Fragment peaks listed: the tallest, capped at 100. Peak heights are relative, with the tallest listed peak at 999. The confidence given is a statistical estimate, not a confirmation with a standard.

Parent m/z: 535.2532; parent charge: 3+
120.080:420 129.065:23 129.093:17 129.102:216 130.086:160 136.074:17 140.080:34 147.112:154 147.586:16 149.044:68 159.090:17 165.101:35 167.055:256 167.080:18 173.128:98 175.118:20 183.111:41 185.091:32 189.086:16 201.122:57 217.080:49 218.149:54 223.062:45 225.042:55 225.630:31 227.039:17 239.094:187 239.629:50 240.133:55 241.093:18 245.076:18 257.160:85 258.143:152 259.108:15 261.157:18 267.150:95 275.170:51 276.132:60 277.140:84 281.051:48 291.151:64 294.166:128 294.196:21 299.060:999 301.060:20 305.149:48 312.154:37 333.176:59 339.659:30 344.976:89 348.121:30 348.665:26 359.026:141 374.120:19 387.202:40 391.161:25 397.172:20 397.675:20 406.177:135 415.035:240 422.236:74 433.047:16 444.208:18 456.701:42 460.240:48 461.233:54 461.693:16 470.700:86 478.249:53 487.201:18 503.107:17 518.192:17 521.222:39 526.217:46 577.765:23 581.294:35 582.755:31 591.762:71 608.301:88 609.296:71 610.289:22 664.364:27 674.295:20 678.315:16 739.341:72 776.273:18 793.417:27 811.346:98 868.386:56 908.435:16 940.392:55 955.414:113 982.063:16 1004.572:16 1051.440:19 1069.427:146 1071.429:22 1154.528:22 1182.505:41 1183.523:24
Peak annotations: 120.080 [immonium F]; 129.102 [y1-H2O]; 130.086 [y1-NH3]; 147.112 [y1]; 258.143 [y2-NH3]; 1069.427 [b9]; 406.177 [b7++]; 294.166 [b2]; 811.346 [b7]; 470.700 [b8++]; 257.160 [y2-H2O]; 277.140 [b2-NH3]; 422.236 [y3]; 609.296 [b5]; 591.762 [b10++]; 940.392 [b8]; 478.249 [b4]; 275.170 [y2]; 239.629 [b4++]; 460.240 [b4-H2O]; 305.149 [b5++]; 526.217 [b9-H2O++]; 1182.505 [b10]; 581.294 [a5]; 582.755 [b10-H2O++]; 339.659 [b6-H2O++]; 664.364 [y5]; 793.417 [y6]; 348.665 [b6++]; 1154.528 [a10]; 397.675 [b7-H2O++ isotope]; 397.172 [b7-H2O++]; 374.120 [DEE internal]; 487.201 [DEEL internal]; 518.192 [PSMSD internal]; 461.693 [b8-H2O++]; 147.586 [b2++]; 908.435 [y7]; 678.315 [b6-H2O]
ID: HRPSMSDEELFQK - 0.99
Modified residues: none
Source protein: Putative Deoxyhypusine synthase (NITMOv2_4302, A0A0K2GII3)
Measured neutral mass: 1602.738 Da
Order taken from the database: H1-R2, P3-S4

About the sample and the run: Derived from Nitrospira moscoviensis. Digestion was done with trypsin. Recorded on Q Exactive.